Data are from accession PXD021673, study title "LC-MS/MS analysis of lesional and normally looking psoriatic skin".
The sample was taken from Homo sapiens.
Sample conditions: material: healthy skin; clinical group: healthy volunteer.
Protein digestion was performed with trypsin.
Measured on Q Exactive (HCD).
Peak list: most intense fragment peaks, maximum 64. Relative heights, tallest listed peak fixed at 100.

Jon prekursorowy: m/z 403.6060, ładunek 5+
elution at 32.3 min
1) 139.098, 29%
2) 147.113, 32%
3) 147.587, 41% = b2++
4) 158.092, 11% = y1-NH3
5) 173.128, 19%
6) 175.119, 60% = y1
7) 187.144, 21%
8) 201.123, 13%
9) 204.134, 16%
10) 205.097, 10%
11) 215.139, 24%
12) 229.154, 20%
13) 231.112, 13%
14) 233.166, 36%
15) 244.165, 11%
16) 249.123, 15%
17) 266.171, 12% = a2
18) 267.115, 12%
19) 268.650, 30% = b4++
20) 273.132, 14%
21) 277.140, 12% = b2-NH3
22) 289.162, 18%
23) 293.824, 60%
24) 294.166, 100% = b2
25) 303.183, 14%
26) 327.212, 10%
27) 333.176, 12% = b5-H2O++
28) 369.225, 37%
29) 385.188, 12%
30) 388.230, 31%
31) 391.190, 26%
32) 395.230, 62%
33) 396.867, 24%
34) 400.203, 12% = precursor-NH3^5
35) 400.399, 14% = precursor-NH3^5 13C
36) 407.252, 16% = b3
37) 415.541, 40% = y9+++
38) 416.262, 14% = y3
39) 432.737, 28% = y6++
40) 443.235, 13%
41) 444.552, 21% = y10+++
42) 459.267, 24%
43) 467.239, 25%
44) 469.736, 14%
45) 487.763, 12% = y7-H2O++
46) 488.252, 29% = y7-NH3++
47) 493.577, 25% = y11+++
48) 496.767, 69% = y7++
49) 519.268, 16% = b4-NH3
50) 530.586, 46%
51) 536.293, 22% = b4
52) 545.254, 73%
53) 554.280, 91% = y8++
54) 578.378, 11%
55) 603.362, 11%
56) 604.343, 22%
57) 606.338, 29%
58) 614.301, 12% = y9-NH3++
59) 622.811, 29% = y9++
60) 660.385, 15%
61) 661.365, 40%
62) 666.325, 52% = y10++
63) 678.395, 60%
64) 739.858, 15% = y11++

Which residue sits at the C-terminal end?
Arginine, written R.

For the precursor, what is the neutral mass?
The m/z less the proton mass (1.00728), all multiplied by 5, is 2012.994 Da.

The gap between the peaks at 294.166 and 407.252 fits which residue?
Gap of 113.086 observed, consistent with residue mass 113.084 for leucine or isoleucine (L/I).

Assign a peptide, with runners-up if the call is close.
RHLEFSHDQYRELQR [0.99]

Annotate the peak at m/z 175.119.
The peak at m/z 175.119 is y1: the last residue (R), charge 1+.

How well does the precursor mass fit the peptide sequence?
The calculated m/z is 403.6059, so the error is +0.4 ppm.

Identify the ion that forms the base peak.
m/z 294.166: b2, the first 2 residues (RH), charge 1+.

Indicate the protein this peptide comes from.
N-acetylneuraminate-9-phosphate synthase (NANS, Q9NR45), residues 86 to 100.